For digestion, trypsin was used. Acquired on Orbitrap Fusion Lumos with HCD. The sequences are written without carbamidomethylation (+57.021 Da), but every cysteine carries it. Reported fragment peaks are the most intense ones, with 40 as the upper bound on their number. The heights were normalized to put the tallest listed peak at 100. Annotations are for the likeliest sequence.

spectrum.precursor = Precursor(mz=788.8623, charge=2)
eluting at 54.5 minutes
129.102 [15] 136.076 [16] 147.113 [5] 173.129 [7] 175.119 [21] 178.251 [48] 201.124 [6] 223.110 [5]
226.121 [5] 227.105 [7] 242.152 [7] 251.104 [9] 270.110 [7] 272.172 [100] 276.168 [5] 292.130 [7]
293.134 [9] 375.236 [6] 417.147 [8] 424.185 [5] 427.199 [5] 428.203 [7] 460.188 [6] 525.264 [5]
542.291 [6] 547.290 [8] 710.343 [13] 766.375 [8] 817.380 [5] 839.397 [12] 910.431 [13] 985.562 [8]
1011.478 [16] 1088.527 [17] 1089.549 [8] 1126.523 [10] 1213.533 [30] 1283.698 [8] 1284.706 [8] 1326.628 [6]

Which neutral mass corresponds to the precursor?
M = (m/z − 1.00728) × 2 = 1575.710 Da.

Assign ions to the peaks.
{"175.119": "y1", "276.168": "y2", "375.236": "y3", "547.290": "y5", "710.343": "y6", "839.397": "y7", "910.431": "y8", "1011.478": "y9", "1126.523": "y10", "1213.533": "y11", "1326.628": "y12", "251.104": "b2", "223.110": "a2", "136.076": "Y immonium"}

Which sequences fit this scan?
YSISDTAEYGDVTR [99%]

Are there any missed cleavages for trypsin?
None were missed.

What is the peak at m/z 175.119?
Peak at m/z 175.119, assigned y1: the last residue (R), charge 1+.